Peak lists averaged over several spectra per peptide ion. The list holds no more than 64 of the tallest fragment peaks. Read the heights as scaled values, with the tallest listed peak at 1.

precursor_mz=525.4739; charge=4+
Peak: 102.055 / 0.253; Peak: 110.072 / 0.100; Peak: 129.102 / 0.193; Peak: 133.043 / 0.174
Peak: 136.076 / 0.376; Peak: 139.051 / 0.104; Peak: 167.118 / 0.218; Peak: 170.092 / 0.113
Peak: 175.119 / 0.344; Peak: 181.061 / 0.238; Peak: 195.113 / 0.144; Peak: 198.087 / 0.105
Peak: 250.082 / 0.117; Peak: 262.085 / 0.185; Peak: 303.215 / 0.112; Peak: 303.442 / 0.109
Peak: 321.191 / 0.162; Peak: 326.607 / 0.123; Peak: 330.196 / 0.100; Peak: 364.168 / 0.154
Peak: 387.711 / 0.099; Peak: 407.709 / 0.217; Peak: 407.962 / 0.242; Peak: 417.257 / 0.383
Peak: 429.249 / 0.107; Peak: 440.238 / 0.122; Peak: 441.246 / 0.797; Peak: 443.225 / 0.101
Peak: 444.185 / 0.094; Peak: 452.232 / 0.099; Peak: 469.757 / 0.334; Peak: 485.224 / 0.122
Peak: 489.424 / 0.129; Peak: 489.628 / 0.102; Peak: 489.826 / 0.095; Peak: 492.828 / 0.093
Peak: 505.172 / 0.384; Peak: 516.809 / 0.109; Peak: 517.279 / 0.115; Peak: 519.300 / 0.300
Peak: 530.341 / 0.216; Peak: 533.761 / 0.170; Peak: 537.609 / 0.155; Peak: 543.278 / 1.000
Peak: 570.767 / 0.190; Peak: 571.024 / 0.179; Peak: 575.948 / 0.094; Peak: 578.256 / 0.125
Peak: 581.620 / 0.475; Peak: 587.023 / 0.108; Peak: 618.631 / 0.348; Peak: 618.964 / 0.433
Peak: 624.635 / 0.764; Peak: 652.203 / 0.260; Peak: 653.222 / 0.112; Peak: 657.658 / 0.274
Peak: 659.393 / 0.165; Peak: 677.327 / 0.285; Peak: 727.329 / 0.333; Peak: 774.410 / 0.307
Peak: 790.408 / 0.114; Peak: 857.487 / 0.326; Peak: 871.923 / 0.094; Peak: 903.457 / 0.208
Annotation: 175.119 -> y1+ | 727.329 -> y6+ | 364.168 -> y6++ | 444.185 -> y7++ | 578.256 -> b5-H2O+ | 677.327 -> b6-H2O+ | 790.408 -> b7-H2O+ | 102.055 -> a1+ | 110.072 -> imm(H) | 133.043 -> imm(C(cam))
Top candidate: ESIEHVLC[+57.0215]N[+0.9840]EC[+57.0215]PTC[+57.0215]HGR
Est. probability: 60%
Other contenders: none of these, 40%

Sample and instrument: Origin (species): Escherichia coli. Fragmented by HCD.